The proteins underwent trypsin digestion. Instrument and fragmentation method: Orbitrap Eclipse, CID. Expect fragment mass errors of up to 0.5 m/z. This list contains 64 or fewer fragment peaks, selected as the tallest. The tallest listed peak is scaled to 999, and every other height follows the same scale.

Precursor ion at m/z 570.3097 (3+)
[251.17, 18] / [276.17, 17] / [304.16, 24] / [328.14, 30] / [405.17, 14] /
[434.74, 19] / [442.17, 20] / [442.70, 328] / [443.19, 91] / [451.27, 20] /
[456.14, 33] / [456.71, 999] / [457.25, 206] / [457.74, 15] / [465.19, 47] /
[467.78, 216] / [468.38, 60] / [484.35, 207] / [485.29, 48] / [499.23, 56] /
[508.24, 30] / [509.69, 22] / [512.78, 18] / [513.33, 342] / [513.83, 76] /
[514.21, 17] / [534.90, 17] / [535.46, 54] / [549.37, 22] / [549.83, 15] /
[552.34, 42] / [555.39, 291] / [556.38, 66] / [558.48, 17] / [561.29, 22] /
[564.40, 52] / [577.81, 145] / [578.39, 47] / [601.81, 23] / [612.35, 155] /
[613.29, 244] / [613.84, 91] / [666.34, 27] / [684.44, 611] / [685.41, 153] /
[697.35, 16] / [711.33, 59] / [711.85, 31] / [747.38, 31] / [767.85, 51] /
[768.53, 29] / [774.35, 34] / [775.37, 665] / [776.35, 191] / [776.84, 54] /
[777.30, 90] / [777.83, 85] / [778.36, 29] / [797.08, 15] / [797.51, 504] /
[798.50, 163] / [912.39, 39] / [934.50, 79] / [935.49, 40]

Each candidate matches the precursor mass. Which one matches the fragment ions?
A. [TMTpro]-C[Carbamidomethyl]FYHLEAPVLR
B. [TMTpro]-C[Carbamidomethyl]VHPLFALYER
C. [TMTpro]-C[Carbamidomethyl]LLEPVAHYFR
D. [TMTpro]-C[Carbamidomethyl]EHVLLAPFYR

[TMTpro]-C[Carbamidomethyl]FYHLEAPVLR, option A. Counting the matched b and y ions gives 17 for A, 6 for B, 6 for C and 6 for D.

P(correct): 0.99
Ion assignments:
b4++ 456.71
b1 465.19
y8++ 467.78
y4 484.35
y4 13C 485.29
b5++ 513.33
y9++ 549.37
y5 555.39
y5 13C 556.38
b6++ 577.81
b2 612.35
b7++ 613.29
y6 684.44
y6 13C 685.41
b9++ 711.33
a3 747.38
b10++ 767.85
b3 775.37
b3 13C 776.35
y7 797.51
y7 13C 798.50
b4 912.39
y8 934.50
y8 13C 935.49